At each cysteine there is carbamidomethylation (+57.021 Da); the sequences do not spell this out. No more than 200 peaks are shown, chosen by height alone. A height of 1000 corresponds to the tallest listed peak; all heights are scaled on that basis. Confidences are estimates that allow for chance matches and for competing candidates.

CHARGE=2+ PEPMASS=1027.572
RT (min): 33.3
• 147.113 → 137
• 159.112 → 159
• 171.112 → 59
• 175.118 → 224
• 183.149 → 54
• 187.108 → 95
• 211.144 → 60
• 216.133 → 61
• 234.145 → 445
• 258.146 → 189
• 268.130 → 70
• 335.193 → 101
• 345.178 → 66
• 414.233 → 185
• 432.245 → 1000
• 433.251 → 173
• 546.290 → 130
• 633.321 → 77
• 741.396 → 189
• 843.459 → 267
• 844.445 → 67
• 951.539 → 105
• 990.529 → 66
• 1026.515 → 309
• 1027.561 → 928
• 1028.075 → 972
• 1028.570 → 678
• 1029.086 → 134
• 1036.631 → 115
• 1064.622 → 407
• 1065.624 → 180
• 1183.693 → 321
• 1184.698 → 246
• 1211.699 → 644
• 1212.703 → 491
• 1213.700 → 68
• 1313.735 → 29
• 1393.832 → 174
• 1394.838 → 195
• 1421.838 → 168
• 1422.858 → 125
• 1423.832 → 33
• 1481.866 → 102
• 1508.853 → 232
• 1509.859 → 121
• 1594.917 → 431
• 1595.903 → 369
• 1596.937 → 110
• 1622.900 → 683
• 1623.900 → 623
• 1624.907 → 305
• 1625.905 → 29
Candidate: SVAANAARPIIFPLSNPTSK [firm]
Modified residues: none; Share of listed intensity explained: 68%; Bonds covered: 12 of 19; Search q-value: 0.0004; Protein: Malic enzyme (LMXM_24_0761, E9AWR7); Protein positions: 404-423; Neutral mass: 2053.129 Da; Residues the ladder does not order: S1-V2, A4-R8, P9-I10, P13-L14
Peak annotations:
147.113: y1
159.112: a2
171.112: int. VA
183.149: int. PI-CO
187.108: b2
211.144: int. PI
216.133: y2-H2O
234.145: y2
258.146: b3
335.193: y3
414.233: y4-H2O
432.245: y4
433.251: y4 13C
546.290: y5
633.321: y6
741.396: b8
843.459: y8
951.539: b10
990.529: y9
1036.631: a11
1064.622: b11
1065.624: b11 13C
1183.693: a12
1184.698: a12 13C
1211.699: b12
1212.703: b12 13C
1213.700: b12 13C2
1313.735: y12
1393.832: a14
1394.838: a14 13C
1421.838: b14
1508.853: b15
1509.859: b15 13C
1594.917: a16
1622.900: b16
1623.900: b16 13C
1624.907: b16 13C2
1625.905: b16 13C3

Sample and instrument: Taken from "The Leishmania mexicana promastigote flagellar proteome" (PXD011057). The sample derives from Leishmania mexicana MHOM/GT/2001/U1103. Recorded for this sample: run type: fraction series; time: promastigote stage; material: deflagellated cell bodies; extract: detergent-soluble (1% octylglucoside supernatant); fraction: gel slice 3. Proteolysis: trypsin. Spectra from Q Exactive.